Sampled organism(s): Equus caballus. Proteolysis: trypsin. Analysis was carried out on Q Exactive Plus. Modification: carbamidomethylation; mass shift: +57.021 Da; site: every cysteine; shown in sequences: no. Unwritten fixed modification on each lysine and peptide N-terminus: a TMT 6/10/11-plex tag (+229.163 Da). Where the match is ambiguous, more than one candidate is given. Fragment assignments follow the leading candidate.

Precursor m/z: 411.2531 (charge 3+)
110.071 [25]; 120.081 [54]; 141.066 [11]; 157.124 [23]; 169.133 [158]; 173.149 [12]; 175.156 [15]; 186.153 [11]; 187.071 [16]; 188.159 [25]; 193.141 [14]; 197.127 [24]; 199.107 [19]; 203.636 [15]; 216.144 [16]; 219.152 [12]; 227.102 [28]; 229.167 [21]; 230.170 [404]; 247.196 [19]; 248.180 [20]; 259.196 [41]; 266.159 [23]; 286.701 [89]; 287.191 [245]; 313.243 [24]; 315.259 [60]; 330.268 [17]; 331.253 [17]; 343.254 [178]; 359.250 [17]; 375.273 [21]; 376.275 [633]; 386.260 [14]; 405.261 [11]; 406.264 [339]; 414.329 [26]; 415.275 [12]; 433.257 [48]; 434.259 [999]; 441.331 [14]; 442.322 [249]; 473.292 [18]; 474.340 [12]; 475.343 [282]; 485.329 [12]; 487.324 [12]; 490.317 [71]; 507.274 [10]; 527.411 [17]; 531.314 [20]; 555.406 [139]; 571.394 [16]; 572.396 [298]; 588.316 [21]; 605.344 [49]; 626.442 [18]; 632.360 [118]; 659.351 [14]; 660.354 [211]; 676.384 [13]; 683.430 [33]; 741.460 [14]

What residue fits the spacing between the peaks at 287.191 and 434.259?
The gap equals 147.068 and corresponds to phenylalanine (F), which has a residue mass of 147.068.

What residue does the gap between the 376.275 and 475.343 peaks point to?
For a gap of 99.068, the match is valine (V), with residue mass 99.068.

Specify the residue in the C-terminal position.
Lysine, symbol K.

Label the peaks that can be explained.
376.28 y1, 475.34 y2, 572.40 y3, 286.70 y3²⁺, 287.19 b1, 434.26 b2, 531.31 b3, 660.35 b4, 359.25 y1-NH3, 683.43 y4-H2O, 259.20 a1, 406.26 a2, 632.36 a4, 169.13 int. PV-CO, 197.13 int. PV, 199.11 int. PE-CO, 227.10 int. PE, 120.08 imm. F, 230.17 whole tag

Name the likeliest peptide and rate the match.
1. GFPEPVK	0.99

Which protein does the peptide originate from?
Ig-like domain-containing protein (A0A9L0SDG9), residues 76 to 82 (other genes whose proteins hold it: 8).

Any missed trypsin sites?
The peptide contains none.

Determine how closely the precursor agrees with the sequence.
Calculated m/z: 411.2532; error: -0.3 ppm.

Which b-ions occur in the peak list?
b1, b2, b3 and b4.